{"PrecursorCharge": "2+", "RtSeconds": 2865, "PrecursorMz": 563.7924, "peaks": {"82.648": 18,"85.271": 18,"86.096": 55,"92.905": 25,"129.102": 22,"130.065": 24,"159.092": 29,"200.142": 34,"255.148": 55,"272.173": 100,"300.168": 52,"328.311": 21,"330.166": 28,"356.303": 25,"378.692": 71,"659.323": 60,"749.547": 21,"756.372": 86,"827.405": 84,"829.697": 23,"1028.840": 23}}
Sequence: WLAPPGAMQR
Certainty: probable, 90%
Mods: none
Molecular formula: C51H79N15O12S
Monoisotopic mass: 1125.5753 Da
Explained intensity: 65%
Cleavages seen: 3 of 9
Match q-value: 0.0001
From protein: AMP-dependent synthetase and ligase (NITMOv2_2743, A0A0K2GDX8)
Protein positions: 676-685
Measured neutral mass: 1125.570 Da
Order not fixed by the main ion series: W1-L2, P5-R10
Annotated peaks: 86.096 = immonium L/I, 159.092 = immonium W, 272.173 = a2, 300.168 = b2, 330.166 = y6(2+), 378.692 = y7(2+), 659.323 = y6, 756.372 = y7, 827.405 = y8

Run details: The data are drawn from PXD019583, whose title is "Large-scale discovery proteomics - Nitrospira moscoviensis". The sample is from Nitrospira moscoviensis. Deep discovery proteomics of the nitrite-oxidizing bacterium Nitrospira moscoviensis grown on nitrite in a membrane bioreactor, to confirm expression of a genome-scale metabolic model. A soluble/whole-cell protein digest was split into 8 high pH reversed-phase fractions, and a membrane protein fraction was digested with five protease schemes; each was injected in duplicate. Sample details: run type: fraction series; strain: M-1; genome: NZ_CP011801.1; material: cells; medium: NOB mineral salts medium with nitrite; setting: membrane bioreactor, steady state; extract: soluble protein fraction, high pH reversed-phase fractionated; fraction: high pH fraction 7. Cleaved with trypsin. Mass spectrometer: Q Exactive.